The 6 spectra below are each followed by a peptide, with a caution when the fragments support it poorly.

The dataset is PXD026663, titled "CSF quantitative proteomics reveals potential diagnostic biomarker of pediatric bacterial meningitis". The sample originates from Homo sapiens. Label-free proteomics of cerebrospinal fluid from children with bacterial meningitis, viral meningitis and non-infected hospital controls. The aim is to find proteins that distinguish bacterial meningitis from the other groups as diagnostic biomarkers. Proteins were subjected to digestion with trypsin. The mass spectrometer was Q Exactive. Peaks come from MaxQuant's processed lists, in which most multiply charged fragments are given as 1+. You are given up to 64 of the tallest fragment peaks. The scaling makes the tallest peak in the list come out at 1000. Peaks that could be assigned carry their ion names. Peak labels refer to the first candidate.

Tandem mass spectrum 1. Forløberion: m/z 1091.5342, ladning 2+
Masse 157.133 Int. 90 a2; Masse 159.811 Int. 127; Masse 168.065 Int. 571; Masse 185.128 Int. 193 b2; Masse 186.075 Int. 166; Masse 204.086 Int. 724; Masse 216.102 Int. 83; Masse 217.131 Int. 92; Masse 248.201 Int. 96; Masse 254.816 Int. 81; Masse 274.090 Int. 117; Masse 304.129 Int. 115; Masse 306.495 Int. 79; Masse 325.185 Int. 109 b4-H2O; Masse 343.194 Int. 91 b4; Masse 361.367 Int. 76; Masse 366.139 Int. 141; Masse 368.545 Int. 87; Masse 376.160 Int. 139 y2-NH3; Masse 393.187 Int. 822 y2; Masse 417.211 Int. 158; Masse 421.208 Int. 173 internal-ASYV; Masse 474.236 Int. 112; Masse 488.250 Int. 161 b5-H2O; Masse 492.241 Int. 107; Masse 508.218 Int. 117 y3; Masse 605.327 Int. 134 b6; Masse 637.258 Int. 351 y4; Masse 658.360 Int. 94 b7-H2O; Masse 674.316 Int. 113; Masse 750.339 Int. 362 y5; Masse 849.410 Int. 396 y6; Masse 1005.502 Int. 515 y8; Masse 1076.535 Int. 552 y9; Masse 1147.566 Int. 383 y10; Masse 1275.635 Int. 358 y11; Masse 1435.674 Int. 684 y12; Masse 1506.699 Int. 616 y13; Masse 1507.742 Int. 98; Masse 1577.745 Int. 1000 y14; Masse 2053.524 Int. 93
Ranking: {"ALASYVAAC(+57.02)QAAGVVIEDW(+31.99)R": "90%"}
Mods: carbamidomethylation on C9 and dioxidation on W19; Elemental formula: C95H148N26O31S; Calculated mass: 2181.0525 Da; From protein: IgGFc-binding protein (FCGBP, Q9Y6R7); Protein's organism: Homo sapiens; Order not fixed by the main ion series: A1-L2, A3-S4, Y5-V6, G13-V14, W19-R20

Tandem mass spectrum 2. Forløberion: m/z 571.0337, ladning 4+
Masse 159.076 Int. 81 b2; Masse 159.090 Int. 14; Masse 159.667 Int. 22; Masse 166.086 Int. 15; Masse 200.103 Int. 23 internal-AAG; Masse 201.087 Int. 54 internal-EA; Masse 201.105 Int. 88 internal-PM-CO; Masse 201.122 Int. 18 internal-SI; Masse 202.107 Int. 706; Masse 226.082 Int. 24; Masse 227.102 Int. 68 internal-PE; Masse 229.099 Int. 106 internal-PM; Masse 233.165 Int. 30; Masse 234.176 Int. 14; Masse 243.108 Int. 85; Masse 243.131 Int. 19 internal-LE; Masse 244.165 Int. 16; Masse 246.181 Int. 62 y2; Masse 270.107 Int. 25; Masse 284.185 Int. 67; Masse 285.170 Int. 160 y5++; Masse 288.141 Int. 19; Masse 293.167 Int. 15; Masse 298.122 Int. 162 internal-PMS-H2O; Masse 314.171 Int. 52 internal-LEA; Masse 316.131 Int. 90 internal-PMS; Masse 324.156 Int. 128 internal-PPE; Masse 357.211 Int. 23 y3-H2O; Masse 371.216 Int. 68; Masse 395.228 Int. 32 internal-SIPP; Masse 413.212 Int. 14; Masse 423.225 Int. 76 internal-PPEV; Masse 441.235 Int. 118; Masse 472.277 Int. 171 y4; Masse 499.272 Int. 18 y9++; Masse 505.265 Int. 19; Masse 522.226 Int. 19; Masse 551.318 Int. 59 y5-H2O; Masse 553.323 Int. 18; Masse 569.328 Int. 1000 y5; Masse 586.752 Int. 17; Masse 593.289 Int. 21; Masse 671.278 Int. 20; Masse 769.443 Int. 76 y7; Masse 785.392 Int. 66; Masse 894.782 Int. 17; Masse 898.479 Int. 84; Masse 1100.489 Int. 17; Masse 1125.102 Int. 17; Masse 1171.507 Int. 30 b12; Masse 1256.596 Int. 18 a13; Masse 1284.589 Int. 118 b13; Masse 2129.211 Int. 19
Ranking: {"GTEAAGAMFLEAIPMSIPPEVK plus a sodium ion in place of a proton (+21.982 Da), site not determined": "40%"}

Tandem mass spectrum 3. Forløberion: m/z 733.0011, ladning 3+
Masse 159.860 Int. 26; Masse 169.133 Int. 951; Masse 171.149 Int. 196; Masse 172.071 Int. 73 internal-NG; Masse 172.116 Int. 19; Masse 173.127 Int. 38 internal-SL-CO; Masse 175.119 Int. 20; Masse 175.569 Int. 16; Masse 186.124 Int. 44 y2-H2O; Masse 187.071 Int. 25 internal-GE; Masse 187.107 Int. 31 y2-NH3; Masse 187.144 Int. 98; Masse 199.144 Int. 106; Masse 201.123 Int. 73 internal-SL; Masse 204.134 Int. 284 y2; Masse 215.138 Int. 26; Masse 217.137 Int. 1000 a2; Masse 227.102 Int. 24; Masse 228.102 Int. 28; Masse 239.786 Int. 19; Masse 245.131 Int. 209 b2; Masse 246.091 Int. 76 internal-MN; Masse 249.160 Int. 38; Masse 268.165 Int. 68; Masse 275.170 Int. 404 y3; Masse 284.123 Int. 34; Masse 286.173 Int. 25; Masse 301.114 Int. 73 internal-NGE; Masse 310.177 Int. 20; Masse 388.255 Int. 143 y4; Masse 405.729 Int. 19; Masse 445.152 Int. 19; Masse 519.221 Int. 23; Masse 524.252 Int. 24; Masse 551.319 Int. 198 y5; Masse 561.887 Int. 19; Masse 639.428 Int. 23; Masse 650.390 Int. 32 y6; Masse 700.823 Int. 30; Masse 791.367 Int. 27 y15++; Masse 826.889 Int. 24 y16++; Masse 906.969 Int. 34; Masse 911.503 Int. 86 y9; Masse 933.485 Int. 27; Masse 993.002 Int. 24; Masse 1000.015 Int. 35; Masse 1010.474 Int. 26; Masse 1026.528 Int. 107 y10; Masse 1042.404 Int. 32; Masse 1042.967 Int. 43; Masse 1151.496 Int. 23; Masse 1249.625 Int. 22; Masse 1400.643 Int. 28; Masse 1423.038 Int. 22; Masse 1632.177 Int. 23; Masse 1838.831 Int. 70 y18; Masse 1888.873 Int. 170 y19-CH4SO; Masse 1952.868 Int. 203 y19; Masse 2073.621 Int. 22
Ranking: {"IMNGEADAM(+15.99)SLDGGFVYIAGK with a sodium ion in place of a proton (+21.982 Da); the site is not settled": "90%"}
From protein: Serotransferrin (TF, P02787); Position in protein: 400-420; Protein's organism: Homo sapiens

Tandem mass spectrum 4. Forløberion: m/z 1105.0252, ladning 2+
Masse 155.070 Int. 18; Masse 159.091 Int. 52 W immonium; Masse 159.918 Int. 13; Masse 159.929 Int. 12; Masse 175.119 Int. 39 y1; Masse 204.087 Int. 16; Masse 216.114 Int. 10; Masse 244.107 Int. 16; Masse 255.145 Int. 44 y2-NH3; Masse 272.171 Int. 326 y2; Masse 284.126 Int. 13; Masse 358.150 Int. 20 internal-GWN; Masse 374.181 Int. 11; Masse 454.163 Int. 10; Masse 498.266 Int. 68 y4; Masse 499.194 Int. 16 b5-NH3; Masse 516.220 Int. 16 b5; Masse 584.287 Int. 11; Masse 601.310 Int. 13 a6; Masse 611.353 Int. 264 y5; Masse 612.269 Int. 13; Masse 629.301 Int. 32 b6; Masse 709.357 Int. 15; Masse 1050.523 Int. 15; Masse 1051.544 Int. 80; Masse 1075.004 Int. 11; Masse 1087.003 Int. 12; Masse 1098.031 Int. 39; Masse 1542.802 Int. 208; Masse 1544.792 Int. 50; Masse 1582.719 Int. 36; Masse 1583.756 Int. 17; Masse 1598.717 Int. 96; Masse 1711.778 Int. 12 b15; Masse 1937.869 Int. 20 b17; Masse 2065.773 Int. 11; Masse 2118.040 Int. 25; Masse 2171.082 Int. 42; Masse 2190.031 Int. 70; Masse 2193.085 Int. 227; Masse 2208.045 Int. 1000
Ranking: {"SAGWNIPIGLLYC(+57.02)DLPEPR, carrying a calcium ion in place of two protons (+37.947 Da) at an undetermined site": "40%"}

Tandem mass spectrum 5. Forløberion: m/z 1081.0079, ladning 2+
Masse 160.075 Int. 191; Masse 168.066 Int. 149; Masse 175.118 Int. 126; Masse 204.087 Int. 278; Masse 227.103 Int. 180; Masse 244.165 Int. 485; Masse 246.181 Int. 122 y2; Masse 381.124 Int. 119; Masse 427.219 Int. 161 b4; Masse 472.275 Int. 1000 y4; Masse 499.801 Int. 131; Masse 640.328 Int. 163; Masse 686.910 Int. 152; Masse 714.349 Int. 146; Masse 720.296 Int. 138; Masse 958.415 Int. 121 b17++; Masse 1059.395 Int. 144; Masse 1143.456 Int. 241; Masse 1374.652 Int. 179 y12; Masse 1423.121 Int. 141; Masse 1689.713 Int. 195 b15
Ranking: {"TPEVTC(+57.02)VVVDVSHEDPEVK with a sodium ion in place of a proton (+21.982 Da); the site is not settled": "40%"}

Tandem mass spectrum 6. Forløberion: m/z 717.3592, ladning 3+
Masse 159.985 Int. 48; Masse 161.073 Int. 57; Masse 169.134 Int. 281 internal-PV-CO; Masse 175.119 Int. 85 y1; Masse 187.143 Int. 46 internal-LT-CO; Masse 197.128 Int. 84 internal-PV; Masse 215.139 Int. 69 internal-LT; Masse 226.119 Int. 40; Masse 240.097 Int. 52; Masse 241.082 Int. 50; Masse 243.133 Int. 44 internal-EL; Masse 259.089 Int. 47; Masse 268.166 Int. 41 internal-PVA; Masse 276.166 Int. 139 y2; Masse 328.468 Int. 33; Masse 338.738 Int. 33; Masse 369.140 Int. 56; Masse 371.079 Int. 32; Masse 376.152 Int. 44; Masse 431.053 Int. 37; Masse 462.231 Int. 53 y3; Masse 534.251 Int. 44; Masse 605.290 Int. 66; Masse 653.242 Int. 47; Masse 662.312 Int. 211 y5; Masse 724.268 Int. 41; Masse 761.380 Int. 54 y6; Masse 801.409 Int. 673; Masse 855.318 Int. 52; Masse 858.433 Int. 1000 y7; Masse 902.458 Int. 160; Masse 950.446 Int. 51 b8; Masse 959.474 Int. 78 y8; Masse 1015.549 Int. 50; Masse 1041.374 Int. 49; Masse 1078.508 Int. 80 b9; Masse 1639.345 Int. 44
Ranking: {"AYKSELEEQLTPVAEE(+57.02)TR": "65%"}